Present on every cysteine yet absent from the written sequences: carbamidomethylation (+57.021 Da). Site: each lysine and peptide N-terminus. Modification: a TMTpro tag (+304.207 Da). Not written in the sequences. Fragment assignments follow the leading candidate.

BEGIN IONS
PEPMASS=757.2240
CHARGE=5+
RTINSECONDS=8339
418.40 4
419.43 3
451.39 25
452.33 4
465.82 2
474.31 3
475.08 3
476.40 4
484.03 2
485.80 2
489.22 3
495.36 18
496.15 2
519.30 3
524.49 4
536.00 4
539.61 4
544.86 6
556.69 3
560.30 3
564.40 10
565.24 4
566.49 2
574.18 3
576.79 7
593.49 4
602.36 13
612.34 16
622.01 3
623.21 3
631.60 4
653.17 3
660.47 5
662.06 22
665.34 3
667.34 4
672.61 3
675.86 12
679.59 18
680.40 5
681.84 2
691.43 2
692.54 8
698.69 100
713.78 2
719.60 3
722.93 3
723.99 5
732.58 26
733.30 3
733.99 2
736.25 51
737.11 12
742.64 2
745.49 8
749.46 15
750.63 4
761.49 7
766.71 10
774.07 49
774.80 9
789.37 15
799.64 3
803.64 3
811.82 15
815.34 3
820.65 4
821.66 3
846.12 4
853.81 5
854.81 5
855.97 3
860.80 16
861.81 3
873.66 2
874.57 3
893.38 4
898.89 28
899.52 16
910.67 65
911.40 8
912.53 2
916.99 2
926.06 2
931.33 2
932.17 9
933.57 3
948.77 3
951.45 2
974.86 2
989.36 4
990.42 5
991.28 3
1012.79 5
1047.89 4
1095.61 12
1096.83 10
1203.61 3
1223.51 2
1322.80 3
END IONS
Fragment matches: 451.39 y1+ +K; 612.34 y5++; 679.59 y12+++; 698.69 y13+++ +G; 736.25 y14+++ +L; 774.07 y15+++ +L; 811.82 y16+++ +I; 860.80 y17+++ +F; 898.89 y18+++ +D; 932.17 y19+++ +V; 418.40 b1+ +L; 495.36 b6++; 1203.61 b8+ +VD; 675.86 b9++ +F; 732.58 b10++ +I; 452.33 y1+ isotope
Leading candidate: LAQENEVDFILLGGDLFHENKPSRK
Est. probability: 0.99
Formula: C152[13C]21H276N38[15N]6O49 | Monoisotopic mass: 3781.0984 Da | Explained intensity: 46% | Bonds covered: 11 of 24 | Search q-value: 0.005 | Protein match: Double-strand break repair protein MRE11 (MRE11, P49959) | Location: 46-70 | Taxon: Homo sapiens

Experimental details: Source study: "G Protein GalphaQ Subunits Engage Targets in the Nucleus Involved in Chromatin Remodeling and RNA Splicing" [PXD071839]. Source organism: Homo sapiens. The sample: strain: HEK293A; material: cells; extract: streptavidin pulldown of biotinylated proteins; multiplexed conditions: Galphaq(Q209L)-TurboID, Galphaq(wild type)-TurboID, TurboID-CaaX control. Protease: trypsin. Acquisition details: instrument Orbitrap Fusion, fragmentation CID. Expect fragment mass errors of up to 0.5 m/z.